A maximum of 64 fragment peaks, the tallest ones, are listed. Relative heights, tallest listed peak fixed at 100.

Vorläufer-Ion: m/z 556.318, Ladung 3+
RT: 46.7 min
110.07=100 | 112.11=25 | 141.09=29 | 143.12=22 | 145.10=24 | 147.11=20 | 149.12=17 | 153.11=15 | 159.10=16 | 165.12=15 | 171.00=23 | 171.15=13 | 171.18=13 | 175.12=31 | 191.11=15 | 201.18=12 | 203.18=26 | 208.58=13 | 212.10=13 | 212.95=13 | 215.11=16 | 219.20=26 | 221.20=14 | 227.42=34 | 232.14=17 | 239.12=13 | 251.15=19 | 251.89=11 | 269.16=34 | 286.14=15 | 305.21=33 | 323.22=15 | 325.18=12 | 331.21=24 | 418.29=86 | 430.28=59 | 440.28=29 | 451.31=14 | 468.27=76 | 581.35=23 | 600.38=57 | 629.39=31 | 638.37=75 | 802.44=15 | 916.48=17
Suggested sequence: (itraq8)-YLGINSDGLVVGR, 0.99
PTMs: an iTRAQ 8-plex tag on the N-terminus; Elemental formula: C67[13C]7H123N20[15N]O22; Theoretical neutral mass: 1665.9357 Da; Share of listed intensity explained: 39%; Neutral mass: 1665.932 Da
Fragment ions: y1 175.12 | y2-NH3 215.11 | y2 232.14 | intact tag 305.21 | y3 331.21 | y4 430.28 | a1 440.28 | b1 468.27 | b2 581.35 | y6 600.38 | b3 638.37 | y8 802.44 | y9 916.48

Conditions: This sample is of Capra hircus origin. The sample: strain: Anhui white goat; material: ovary; itraq mix: prepubertal and pubertal ovaries. The proteins had been digested by trypsin. Instrument | Q Exactive HF.